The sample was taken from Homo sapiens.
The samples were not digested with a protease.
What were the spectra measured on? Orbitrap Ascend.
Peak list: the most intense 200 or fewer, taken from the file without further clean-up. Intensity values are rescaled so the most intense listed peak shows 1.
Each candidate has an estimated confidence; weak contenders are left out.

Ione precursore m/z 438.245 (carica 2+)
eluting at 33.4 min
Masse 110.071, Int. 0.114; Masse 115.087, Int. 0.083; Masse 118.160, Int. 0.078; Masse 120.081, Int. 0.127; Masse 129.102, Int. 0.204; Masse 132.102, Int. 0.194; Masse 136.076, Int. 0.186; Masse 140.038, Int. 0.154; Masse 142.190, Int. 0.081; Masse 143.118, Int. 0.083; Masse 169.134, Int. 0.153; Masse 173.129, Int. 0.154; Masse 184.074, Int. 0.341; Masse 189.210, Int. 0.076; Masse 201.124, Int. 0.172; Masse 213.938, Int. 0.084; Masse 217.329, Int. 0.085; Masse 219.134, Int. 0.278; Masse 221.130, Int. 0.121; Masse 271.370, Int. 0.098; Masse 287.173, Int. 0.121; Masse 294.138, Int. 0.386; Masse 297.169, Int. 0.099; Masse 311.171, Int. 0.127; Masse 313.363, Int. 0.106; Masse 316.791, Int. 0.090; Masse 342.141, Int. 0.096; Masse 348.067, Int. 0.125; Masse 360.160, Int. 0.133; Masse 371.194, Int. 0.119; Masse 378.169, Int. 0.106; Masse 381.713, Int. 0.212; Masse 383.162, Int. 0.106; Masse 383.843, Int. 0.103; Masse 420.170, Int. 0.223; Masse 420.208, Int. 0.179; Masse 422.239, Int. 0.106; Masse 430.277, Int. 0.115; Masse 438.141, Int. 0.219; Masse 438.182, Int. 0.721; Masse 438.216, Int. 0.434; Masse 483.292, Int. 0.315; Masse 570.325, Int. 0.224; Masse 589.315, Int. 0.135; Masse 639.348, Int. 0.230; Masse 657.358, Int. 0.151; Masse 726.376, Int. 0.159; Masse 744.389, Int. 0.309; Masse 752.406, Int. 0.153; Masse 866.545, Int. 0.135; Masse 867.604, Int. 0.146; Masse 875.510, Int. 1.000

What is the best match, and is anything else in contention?
KASPVSSSL, probability 99%

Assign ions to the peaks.
y1 at 132.102, y2 at 219.134, y6 at 589.315, b3 at 287.173, b5 at 483.292, b6 at 570.325, b7 at 657.358, b8 at 744.389, y2-H2O at 201.124, b7-H2O at 639.348, b8-H2O at 726.376, internal SPVS at 371.194

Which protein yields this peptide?
Zinc finger protein 778 (ZNF778, Q96MU6), residues 288 to 296.

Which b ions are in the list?
b3, b5, b6, b7 and b8.